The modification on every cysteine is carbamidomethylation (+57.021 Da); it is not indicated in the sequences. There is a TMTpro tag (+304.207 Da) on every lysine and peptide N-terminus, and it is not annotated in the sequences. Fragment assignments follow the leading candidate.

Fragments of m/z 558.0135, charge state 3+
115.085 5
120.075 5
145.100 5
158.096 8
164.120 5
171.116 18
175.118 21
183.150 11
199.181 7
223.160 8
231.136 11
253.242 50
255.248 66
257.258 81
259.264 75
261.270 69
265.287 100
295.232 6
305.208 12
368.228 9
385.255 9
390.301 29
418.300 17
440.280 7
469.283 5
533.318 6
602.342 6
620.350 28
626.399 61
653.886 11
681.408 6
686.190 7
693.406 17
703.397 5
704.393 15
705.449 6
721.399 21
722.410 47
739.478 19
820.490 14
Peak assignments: 175.118 y1, 385.255 y3, 626.399 y6, 739.478 y7, 418.300 b1, 533.318 b2, 620.350 b3, 721.399 b4, 368.228 y3-NH3, 602.342 b3-H2O, 703.397 b4-H2O, 390.301 a1, 693.406 a4
Peptide: IDSTVLLGALPLR, confident
Mass error: -4.1 ppm
Matched intensity: 27%
Bond coverage: 8 of 12
Stretches of unproven order: V5-L6, G8-L10, P11-L12

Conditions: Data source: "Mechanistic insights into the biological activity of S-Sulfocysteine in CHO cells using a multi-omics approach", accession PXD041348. The biological source of the sample is Cricetulus griseus. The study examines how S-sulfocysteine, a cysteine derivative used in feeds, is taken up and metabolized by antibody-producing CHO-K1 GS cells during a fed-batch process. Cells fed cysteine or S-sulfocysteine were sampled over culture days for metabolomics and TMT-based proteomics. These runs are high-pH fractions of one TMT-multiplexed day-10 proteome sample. Sample conditions: run type: fraction series; strain: CHO-K1 GS; material: cells; extract: tryptic peptides, high pH reversed-phase fraction; fraction: fraction 4. Digested with trypsin. Spectrometer: timsTOF Pro.